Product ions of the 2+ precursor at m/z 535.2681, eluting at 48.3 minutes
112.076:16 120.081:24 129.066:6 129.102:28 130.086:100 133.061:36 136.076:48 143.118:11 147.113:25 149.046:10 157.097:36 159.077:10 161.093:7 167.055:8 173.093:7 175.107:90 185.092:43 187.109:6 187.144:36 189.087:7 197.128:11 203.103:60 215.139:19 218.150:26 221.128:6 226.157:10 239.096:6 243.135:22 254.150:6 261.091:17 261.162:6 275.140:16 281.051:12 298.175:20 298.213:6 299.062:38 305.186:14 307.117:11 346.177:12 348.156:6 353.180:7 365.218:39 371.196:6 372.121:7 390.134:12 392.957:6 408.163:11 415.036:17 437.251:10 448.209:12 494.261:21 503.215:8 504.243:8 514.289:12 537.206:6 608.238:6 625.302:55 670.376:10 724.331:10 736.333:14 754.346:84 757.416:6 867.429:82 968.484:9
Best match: TTLEMEFAK - 99%
Modifications: none
Chemical formula: C47H76N10O16S
Calculated mass: 1068.5161 Da
Mass error: +5.1 ppm
Share of listed intensity explained: 65%
Bond coverage: 8 of 8
Protein: Rho GTPase-activating protein 45 (ARHGAP45, Q92619)
Protein positions: 307-315
Taxon: Homo sapiens
Measured neutral mass: 1068.522 Da
Peak annotations: 147.113 y1, 218.150 y2, 365.218 y3, 494.261 y4, 625.302 y5, 754.346 y6, 867.429 y7, 968.484 y8, 203.103 b2, 129.102 y1-H2O, 130.086 y1-NH3, 736.333 y6-H2O, 185.092 b2-H2O, 298.175 b3-H2O, 175.107 a2, 187.144 internal TL-CO, 197.128 internal TL-H2O, 215.139 internal TL, 243.135 internal LE, 261.091 internal EM, 348.156 internal EFA, 372.121 internal EME-H2O, 390.134 internal EME, 503.215 internal LEME, 537.206 internal EMEF, 120.081 imm. F

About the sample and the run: The sample was sourced from Homo sapiens. Recorded for this sample: strain: HAP1; material: cells; dose: 5 µM; time: 4 hours; extract: diGly (ubiquitin remnant) peptide enrichment. Proteins were proteolysed with trypsin. Instrument = Q Exactive Plus; fragmentation = HCD.